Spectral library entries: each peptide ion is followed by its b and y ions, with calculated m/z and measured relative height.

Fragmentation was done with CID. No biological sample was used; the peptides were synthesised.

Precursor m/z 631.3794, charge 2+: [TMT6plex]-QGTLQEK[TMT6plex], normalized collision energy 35
<peaks>
358.229, 350 [b1]
376.276, 610 [y1]
415.250, 120 [b2]
424.258, 10 [y5^2]
505.318, 340 [y2]
516.298, 410 [b3]
746.461, 280 [y4]
757.441, 340 [b5]
847.509, 190 [y5]
886.483, 470 [b6]
904.530, 1000 [y6]
</peaks>

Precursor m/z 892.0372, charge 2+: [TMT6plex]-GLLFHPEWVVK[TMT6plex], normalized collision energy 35
<peaks>
287.192, 40 [b1]
376.276, 200 [y1]
399.247, 10 [b5^2]
400.276, 140 [b2]
475.344, 150 [y2]
512.295, 50 [b7^2]
513.360, 280 [b3]
574.413, 100 [y3]
605.335, 40 [b8^2]
654.869, 50 [b9^2]
660.428, 460 [b4]
692.403, 10 [y9^2]
704.403, 40 [b10^2]
760.492, 210 [y4]
797.487, 700 [b5]
986.587, 1000 [y6]
1023.582, 90 [b7]
1123.646, 230 [y7]
1209.662, 50 [b8]
1270.715, 160 [y8]
1308.730, 100 [b9]
1383.799, 50 [y9]
1407.799, 130 [b10]
</peaks>

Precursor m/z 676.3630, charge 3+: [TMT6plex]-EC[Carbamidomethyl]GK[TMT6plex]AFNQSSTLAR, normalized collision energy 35
<peaks>
230.648, 207 [y4^2]
359.240, 310 [y3]
460.288, 69 [y4]
467.265, 310 [b4^2]
502.784, 689 [b5^2]
519.243, 103 [b2]
547.320, 138 [y5]
576.265, 586 [b3]
633.339, 828 [b7^2]
634.352, 448 [y6]
697.369, 586 [b8^2]
726.412, 138 [y11^2]
740.885, 379 [b9^2]
754.923, 310 [y12^2]
762.410, 241 [y7]
784.401, 172 [b10^2]
834.924, 1000 [b11^2]
876.453, 345 [y8]
891.466, 689 [b12^2]
926.985, 965 [b13^2]
933.523, 34 [b4]
1023.522, 172 [y9]
1094.559, 172 [y10]
</peaks>

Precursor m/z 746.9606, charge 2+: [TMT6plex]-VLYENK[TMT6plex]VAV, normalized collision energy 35
<peaks>
329.239, 250 [b1]
442.323, 190 [b2]
603.368, 700 [b6^2]
605.386, 130 [b3]
645.450, 60 [y4]
652.903, 1000 [b7^2]
688.421, 830 [b8^2]
734.429, 160 [b4]
759.493, 170 [y5]
848.472, 70 [b5]
888.535, 170 [y6]
1051.599, 340 [y7]
1164.683, 460 [y8]
</peaks>

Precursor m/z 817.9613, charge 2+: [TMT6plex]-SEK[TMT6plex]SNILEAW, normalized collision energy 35
<peaks>
446.245, 30 [b2]
502.792, 240 [b5^2]
559.335, 360 [b6^2]
615.877, 450 [b7^2]
659.864, 20 [y9^2]
680.398, 940 [b8^2]
715.916, 1000 [b9^2]
803.503, 20 [b3]
1004.578, 30 [b5]
1117.662, 40 [b6]
1189.678, 20 [y8]
1230.746, 40 [b7]
1359.788, 20 [b8]
</peaks>

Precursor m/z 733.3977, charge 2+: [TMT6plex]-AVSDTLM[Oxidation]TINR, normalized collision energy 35
<peaks>
301.207, 167 [b1]
400.276, 167 [b2]
602.335, 1000 [b4]
864.461, 500 [y7]
1066.520, 167 [y9]
</peaks>